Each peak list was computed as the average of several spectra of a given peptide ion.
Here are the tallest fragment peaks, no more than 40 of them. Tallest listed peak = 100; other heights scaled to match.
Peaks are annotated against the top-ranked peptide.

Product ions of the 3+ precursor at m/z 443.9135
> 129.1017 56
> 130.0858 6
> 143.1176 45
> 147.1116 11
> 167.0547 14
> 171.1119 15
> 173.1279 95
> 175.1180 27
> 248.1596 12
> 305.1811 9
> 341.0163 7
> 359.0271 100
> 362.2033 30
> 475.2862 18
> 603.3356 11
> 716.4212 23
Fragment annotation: 147.1116 y1, 248.1596 y2, 362.2033 y3, 475.2862 y4, 603.3356 y5, 716.4212 y6, 129.1017 y1-18, 130.0858 y1-17
Best candidate: EILEELQLNTK - 99%
Molecular formula: C58H100N14O21; Theoretical neutral mass: 1328.7187 Da; Explained intensity: 35%; Cleavages seen: 6 of 10; Stretches of unproven order: E1-E5

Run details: Sampled organism(s): Homo sapiens. Note that fragmentation was by HCD.